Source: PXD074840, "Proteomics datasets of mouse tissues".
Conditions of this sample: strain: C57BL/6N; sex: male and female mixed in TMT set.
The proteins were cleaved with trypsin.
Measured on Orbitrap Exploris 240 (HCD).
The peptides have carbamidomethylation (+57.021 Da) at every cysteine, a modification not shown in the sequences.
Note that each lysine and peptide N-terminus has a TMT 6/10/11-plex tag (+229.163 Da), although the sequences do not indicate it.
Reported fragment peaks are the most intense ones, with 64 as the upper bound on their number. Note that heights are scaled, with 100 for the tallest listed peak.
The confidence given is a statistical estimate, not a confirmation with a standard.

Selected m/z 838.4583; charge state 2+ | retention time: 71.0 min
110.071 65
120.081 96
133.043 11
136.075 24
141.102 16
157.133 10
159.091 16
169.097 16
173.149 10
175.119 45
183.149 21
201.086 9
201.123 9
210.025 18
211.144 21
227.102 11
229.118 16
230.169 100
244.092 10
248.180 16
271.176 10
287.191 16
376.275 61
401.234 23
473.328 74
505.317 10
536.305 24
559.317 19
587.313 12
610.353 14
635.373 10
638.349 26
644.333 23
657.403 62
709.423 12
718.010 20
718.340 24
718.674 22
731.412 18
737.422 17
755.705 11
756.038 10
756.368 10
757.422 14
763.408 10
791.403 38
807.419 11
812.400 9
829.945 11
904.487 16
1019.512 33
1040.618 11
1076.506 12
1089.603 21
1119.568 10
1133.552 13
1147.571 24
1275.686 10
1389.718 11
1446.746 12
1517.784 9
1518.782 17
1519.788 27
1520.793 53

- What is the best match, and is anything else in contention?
  GNWGFLDQVAALR, probability 99%

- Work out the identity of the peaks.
  175.119 -> y1 | 657.403 -> y6 | 1089.603 -> y10 | 1275.686 -> y11 | 638.349 -> y11²⁺ | 1389.718 -> y12 | 287.191 -> b1 | 401.234 -> b2 | 587.313 -> b3 | 644.333 -> b4 | 791.403 -> b5 | 904.487 -> b6 | 1019.512 -> b7 | 1147.571 -> b8 | 271.176 -> y2-NH3 | 536.305 -> y10-H2O²⁺ | 559.317 -> a3 | 763.408 -> a5 | 1119.568 -> a8 | 829.945 -> precursor-NH3²⁺ | 120.081 -> imm(F) | 159.091 -> imm(W) | 230.169 -> tag ion

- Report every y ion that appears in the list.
  y1, y6, y10, y11 and y12.

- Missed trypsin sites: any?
  It has none.